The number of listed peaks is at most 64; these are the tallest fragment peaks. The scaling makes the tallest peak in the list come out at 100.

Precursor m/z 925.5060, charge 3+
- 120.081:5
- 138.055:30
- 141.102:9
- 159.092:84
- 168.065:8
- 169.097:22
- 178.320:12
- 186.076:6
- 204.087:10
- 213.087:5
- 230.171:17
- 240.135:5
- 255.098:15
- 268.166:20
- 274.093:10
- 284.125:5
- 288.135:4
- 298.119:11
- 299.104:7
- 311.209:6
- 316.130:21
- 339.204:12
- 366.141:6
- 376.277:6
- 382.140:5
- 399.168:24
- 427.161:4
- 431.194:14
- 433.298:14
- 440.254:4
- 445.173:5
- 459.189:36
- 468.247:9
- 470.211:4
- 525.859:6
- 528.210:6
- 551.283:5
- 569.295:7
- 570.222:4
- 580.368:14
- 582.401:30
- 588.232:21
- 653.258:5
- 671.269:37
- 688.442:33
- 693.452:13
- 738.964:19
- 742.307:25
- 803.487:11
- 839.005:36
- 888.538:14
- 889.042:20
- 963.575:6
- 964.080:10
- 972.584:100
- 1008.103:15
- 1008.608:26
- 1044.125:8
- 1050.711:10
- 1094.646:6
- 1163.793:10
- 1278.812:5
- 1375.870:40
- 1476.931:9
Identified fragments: 120.081 F immonium, 141.102 internal AP-CO, 159.092 W immonium, 169.097 internal AP, 213.087 internal PD, 230.171 intact tag, 240.135 internal AAP, 255.098 b_2-H2O, 268.166 internal PAV, 288.135 internal EW-CO, 298.119 internal EW-H2O, 316.130 internal EW, 339.204 internal APAV, 376.277 y_1, 427.161 internal EWE-H2O, 431.194 a_3, 433.298 y_2, 445.173 internal EWE, 459.189 b_3, 468.247 internal PAVAE, 525.859 y_5 2+, 569.295 internal PAVAET, 570.222 b_4-H2O, 580.368 y_3, 582.401 y_6 2+, 588.232 b_4, 671.269 b_5-H2O, 688.442 y_8 2+, 693.452 y_4, 738.964 y_9 2+, 742.307 b_6-H2O, 803.487 y_10 2+, 839.005 y_11 2+, 888.538 y_12 2+, 889.042 y_12 2+ iso1, 963.575 y_14-H2O 2+, 964.080 y_14-NH3 2+, 972.584 y_14 2+, 1008.103 y_15 2+, 1008.608 y_15 2+ iso1, 1050.711 y_5, 1163.793 y_6, 1278.812 y_7, 1375.870 y_8, 1476.931 y_9
Putative IDs:
1. [Acetyl]-TEWETAAPAVAETPDIK[TMT6plex]LFGK[TMT6plex] [almost certain, 99%]
Modified residues: acetylation on the N-terminus, a TMT 6/10/11-plex tag on K17 and a TMT 6/10/11-plex tag on K21
Formula: C122[13C]8H202N26[15N]2O38
Error: +0.6 ppm
Backbone bonds with an ion: 16 of 20
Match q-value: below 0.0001
Source protein: Small ribosomal subunit protein uS7 (RPS5, P46782)
Position in protein: 2-22
Precursor neutral mass: 2773.496 Da
Stretches of unproven order: T1-W3, T5-A6, P8-A9

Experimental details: Sample source (organism): Homo sapiens. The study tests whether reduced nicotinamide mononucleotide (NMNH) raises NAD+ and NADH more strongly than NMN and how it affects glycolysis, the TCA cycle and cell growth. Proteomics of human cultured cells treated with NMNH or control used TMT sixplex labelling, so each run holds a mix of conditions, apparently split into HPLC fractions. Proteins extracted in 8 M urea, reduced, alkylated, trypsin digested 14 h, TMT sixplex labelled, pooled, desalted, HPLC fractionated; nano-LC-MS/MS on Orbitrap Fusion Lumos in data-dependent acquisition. Recorded for this sample: material: cultured cells. The digesting enzyme was trypsin. Measured on Orbitrap Fusion Lumos (HCD).